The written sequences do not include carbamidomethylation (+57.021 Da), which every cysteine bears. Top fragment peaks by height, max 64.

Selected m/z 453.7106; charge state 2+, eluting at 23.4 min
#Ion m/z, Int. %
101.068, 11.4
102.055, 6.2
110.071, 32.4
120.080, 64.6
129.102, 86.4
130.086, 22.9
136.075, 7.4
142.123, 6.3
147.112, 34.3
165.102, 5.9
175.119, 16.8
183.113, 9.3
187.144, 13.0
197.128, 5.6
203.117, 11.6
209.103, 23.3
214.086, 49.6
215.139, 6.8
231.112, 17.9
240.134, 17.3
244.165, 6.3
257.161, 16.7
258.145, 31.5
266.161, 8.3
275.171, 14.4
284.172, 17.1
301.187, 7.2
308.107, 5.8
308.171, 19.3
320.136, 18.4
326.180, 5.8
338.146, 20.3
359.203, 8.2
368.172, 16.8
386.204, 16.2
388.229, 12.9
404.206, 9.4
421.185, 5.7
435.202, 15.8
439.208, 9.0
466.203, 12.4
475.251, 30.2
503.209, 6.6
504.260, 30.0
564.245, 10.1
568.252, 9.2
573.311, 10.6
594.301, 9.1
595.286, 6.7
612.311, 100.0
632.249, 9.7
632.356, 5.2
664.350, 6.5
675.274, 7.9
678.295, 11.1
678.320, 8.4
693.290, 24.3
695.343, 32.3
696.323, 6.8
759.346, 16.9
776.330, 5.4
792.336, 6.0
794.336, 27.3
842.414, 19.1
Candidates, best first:
1. FM(ox)HAEQK (secure, 99%)
Modifications: oxidation on M2
Chemical formula: C39H59N11O12S
Calculated mass: 905.4065 Da
Mass error: +0.1 ppm
Bond coverage: 6 of 6
Order not shown by the fragments: none
Peak labels: 102.055: Imm-E, 110.071: Imm-H, 120.080: Imm-F, 129.102: y1-H2O, 130.086: y1-NH3, 147.112: y1, 231.112: b2-CH4SO, 257.161: y2-H2O, 258.145: y2-NH3, 275.171: y2, 320.136: internal HAE-H2O, 338.146: internal HAE, 368.172: b3-CH4SO, 386.204: y3-H2O, 439.208: b4-CH4SO, 466.203: internal HAEQ, 475.251: y4, 503.209: b4, 568.252: b5-CH4SO, 594.301: y5-H2O, 595.286: y5-NH3, 612.311: y5, 632.249: b5, 695.343: y6-CH4SO, 759.346: y6
Likely also present: LTEECQK (2+, m/z 454.21): 215.139: b2, 435.202: y3, 564.245: y4, 693.290: y5, 794.336: y6

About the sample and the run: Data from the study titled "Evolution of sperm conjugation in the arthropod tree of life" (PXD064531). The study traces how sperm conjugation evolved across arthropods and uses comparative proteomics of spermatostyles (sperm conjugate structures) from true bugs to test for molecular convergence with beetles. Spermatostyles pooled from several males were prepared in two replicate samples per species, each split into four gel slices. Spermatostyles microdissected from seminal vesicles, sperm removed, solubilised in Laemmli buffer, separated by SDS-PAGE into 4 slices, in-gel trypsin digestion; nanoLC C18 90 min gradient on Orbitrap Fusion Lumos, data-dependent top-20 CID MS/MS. Digest: trypsin. Measured on Orbitrap Fusion Lumos.